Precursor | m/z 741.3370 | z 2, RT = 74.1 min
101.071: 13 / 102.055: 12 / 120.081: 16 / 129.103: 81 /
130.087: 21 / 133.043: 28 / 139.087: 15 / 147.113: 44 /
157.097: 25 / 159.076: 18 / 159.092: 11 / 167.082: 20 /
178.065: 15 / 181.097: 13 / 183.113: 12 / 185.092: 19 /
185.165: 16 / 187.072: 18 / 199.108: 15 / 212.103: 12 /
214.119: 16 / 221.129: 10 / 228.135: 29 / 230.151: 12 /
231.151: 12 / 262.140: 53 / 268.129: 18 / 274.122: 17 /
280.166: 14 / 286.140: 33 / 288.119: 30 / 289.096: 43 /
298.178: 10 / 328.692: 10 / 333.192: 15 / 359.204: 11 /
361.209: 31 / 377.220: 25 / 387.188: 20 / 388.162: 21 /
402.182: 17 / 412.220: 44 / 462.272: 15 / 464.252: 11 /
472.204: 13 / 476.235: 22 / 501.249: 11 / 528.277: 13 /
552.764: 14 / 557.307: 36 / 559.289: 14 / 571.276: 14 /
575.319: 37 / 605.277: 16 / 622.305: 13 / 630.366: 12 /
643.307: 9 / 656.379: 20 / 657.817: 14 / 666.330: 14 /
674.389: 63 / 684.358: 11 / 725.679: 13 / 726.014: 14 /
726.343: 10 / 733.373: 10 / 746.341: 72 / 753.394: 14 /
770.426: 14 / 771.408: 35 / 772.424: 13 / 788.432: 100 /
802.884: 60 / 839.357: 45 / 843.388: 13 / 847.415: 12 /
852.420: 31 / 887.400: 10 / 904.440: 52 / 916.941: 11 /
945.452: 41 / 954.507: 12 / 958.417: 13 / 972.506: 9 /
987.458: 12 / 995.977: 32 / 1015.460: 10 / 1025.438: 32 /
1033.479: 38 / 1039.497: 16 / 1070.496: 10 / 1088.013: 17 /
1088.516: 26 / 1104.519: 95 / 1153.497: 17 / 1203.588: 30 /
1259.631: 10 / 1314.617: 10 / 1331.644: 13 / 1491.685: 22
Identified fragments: 147.113 -> y1 +K; 462.272 -> y4 +PFA; 622.305 -> y5 +C[+57.0215]; 839.357 -> y7 +GC[+57.0215]; 1025.438 -> y8 +W; 1153.497 -> y10 +GA; 228.135 -> b2 +LN; 129.103 -> y1-18; 130.087 -> y1-17; 605.277 -> y5-17; 120.081 -> imm. F; 133.043 -> imm. C(cam); 159.092 -> imm. W
ID: LNTGAWGC[+57.0215]C[+57.0215]PFAK [probable]
Modifications: carbamidomethylation on C8 and carbamidomethylation on C9
Chemical formula: C65H96N18O18S2
Monoisotopic mass: 1480.6591 Da
Error: +0.2 ppm
Cleavages seen: 7 of 12
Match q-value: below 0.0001
Protein match: Progranulin (Grn, P28798)
Residues: 297-309
Further peaks fit a co-eluting peptide: KTFPTVNPSTGEVIC[+57.0215]QVAEGNKEDVDK, charge 4, m/z 741.37; its peaks: 230.151 -> b2; 262.140 -> y2; 361.209 -> y3; 377.220 -> b3; 476.235 -> y4; 575.319 -> b5; 674.389 -> b6; 733.373 -> y6; 788.432 -> b7; 847.415 -> y7; 904.440 -> y8; 1033.479 -> y9; 1104.519 -> y10; 1203.588 -> y11; 1259.631 -> b12; 1331.644 -> y12; 1491.685 -> y13

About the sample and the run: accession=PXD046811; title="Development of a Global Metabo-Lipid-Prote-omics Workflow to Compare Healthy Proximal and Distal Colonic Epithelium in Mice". Taxon: Mus musculus. Conditions of this sample: genotype: wild type; health: healthy. The sample was digested using trypsin. Tandem mass spectra were obtained on Q Exactive HF-X by means of HCD fragmentation.